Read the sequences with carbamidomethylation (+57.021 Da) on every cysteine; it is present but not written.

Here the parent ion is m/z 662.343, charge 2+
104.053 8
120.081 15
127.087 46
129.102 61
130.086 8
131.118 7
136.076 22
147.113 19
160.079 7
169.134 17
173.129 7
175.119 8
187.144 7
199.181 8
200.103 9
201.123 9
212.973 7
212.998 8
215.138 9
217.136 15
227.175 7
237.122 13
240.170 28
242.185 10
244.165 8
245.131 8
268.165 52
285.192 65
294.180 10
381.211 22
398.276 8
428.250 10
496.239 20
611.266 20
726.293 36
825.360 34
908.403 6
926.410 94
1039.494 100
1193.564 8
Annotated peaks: immonium F 120.081, y1-H2O 129.102, y1-NH3 130.086, y1 147.113, internal TV-CO 173.129, internal IT-CO 187.144, internal TV 201.123, internal IT 215.138, b2-NH3 268.165, b2 285.192, y2 294.180, y3 381.211, b3 398.276, y4 496.239, y5 611.266, y6 726.293, y7 825.360, y8-H2O 908.403, y8 926.410, y9 1039.494, y10-NH3 1193.564
Interpretation: IK(carb)ITVDDDSFK - fairly confident, 90%
Modified residues: carbamylation on K2; Calculated monoisotopic mass: 1322.6718 Da; Share of listed intensity explained: 71%; Bonds covered: 9 of 10; Neutral mass: 1322.671 Da

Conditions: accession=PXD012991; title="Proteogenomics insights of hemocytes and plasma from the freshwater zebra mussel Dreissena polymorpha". The sample was obtained from Dreissena polymorpha. Proteolytic enzyme: trypsin. Which instrument? Q Exactive.